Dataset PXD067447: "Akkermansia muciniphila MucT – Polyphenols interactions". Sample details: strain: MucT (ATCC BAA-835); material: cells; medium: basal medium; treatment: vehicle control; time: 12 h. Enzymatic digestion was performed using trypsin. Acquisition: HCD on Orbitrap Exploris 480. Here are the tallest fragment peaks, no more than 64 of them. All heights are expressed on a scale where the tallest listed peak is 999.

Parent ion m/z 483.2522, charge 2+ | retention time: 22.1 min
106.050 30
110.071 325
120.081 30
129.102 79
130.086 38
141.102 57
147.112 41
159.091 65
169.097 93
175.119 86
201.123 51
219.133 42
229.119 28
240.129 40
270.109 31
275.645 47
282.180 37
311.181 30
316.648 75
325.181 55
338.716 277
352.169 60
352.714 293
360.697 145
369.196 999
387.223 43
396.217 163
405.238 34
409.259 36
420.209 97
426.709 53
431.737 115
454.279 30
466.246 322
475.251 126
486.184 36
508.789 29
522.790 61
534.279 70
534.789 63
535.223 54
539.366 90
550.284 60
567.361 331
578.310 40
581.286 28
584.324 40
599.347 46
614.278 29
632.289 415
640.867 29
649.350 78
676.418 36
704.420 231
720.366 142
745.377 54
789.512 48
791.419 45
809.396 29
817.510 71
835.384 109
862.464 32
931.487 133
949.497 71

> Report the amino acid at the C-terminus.
Arginine, written R.

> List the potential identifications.
LDWGRYR
Confidence: strong

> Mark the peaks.
y1+ = 175.119 | y5++ = 369.196 | y6++ = 426.709 | b2+ = 229.119 | y4-NH3+ = 534.279 | y5-NH3+ = 720.366 | y6-NH3+ = 835.384 | a2+ = 201.123 | imm. W = 159.091
Likely co-fragmented peptide: PRLSIHLPDGSEK/3 at m/z 483.60, with y1+ = 147.112 | y4+ = 420.209 | b4+ = 454.279 | b5+ = 567.361 | y6+ = 632.289 | b6+ = 704.420 | y7+ = 745.377 | b7+ = 817.510